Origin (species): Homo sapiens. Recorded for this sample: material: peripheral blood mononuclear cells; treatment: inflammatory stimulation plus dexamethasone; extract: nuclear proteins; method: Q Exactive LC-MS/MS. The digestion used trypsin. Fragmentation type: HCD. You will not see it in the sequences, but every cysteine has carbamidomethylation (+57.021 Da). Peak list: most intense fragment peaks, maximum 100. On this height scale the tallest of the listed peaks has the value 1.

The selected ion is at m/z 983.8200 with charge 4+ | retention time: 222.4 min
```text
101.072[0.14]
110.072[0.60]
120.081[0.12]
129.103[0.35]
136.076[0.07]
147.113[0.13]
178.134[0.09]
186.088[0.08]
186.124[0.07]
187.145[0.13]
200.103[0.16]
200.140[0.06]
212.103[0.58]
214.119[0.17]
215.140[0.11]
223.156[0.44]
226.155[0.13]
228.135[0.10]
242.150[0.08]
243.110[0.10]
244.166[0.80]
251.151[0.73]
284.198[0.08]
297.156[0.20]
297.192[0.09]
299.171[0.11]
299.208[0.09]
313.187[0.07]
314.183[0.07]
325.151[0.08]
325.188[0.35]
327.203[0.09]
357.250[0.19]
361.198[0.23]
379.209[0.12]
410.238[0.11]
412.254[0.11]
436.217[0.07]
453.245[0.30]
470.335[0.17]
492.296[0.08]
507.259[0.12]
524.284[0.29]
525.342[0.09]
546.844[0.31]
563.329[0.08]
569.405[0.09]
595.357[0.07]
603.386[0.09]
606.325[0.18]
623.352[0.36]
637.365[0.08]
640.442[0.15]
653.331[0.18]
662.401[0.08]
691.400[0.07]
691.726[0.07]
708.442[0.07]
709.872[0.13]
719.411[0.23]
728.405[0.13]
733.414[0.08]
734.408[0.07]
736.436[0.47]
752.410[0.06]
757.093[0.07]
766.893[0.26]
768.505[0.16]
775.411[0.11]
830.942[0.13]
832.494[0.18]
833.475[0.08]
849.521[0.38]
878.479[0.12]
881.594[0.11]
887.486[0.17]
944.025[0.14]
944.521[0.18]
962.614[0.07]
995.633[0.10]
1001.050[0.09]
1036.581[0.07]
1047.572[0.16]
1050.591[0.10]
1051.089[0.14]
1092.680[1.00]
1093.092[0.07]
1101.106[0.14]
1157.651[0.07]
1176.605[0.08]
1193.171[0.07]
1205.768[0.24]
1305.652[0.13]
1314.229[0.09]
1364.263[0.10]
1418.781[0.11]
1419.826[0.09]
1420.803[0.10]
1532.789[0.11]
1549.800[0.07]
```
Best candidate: HLQLAVRNDEELNKLLGGVTIAQGGVLPNIQAVLLPK picked at isotope +1
Probability correct: 0.90
Mods: none | Molecular formula: C176H300N50O51 | Calculated monoisotopic mass: 3930.2419 Da | Species: Homo sapiens | Precursor neutral mass: 3931.251 Da (M+1 peak) | Order not shown by the fragments: H1-L2, R7-D9, Q23-G25
Labelled peaks: 1092.680 y10, 244.166 y2, 251.151 b2, 110.072 imm. H, 212.103 int. PN, 223.156 a2, 623.352 int. PNIQAV, 325.188 int. LPN, 129.103 y1-18, 546.844 y10^2, 453.245 int. PNIQ, 524.284 b9^2, 766.893 b13^2, 1205.768 y11, 361.198 b3-18, 357.250 y3, 653.331 b11^2, 944.521 b16^2 isotope, 887.486 b15^2, 470.335 y4, 214.119 int. GGV, 768.505 y7, 200.103 int. AQ, 1047.572 b9, 640.442 y6, 1051.089 b19^2 isotope, 101.072 imm. Q, 944.025 b16^2, 1101.106 b20^2, 830.942 b14^2, 1305.652 b11, 709.872 b12^2, 187.145 int. TI-28, 147.113 y1, 226.155 y2-18, 878.479 b15-18^2, 379.209 b3, 215.140 int. TI, 299.171 int. QAV, 412.254 int. QLAV, 881.594 y8, 1532.789 b13, 228.135 int. LN, 1050.591 b19^2, 995.633 y9, 243.110 int. QGG, 1314.229 b25^2, 569.405 y5, 327.203 int. LGGV, 603.386 y11^2, 1001.050 b18^2, 563.329 b5, 492.296 b4, 242.150 int. LQ, 186.088 int. QG, 1176.605 b10, 284.198 int. LAV, 662.401 b6, 1157.651 b21^2, 1193.171 b22^2, 313.187 int. QLA, 734.408 b20^3, 200.140 int. LN-28